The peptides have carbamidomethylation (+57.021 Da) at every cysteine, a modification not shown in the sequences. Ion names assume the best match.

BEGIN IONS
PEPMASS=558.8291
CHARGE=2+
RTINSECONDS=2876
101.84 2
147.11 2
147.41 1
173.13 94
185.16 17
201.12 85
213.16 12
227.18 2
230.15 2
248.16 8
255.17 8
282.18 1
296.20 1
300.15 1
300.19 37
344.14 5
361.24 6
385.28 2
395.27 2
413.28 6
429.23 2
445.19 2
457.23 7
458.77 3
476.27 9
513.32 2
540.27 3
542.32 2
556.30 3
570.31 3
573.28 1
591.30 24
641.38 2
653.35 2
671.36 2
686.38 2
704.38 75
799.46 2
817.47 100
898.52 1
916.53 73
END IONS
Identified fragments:
| m/z | ion |
|---|---|
| 147.11 | y1 |
| 173.13 | a2 |
| 185.16 | internal LV-CO |
| 201.12 | b2 |
| 213.16 | internal LV |
| 227.18 | internal LL |
| 230.15 | y2-H2O |
| 248.16 | y2 |
| 282.18 | b3-H2O |
| 300.19 | b3 |
| 344.14 | internal LDD |
| 361.24 | y3 |
| 385.28 | a4 |
| 395.27 | b4-H2O |
| 413.28 | b4 |
| 445.19 | internal DDLT |
| 457.23 | internal LLDD |
| 458.77 | y8++ |
| 476.27 | y4 |
| 573.28 | y5-H2O |
| 591.30 | y5 |
| 641.38 | b6 |
| 704.38 | y6 |
| 799.46 | y7-H2O |
| 817.47 | y7 |
| 898.52 | y8-H2O |
| 916.53 | y8 |
Match: SLVLLDDLTK
Assignment confidence: secure, 99%
Runners-up: none found
Mods: none
Elemental formula: C50H89N11O17
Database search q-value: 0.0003
Measured neutral mass: 1115.644 Da

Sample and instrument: The instrument was Orbitrap Fusion ETD, and the fragmentation method was HCD. Source: synthetic peptides.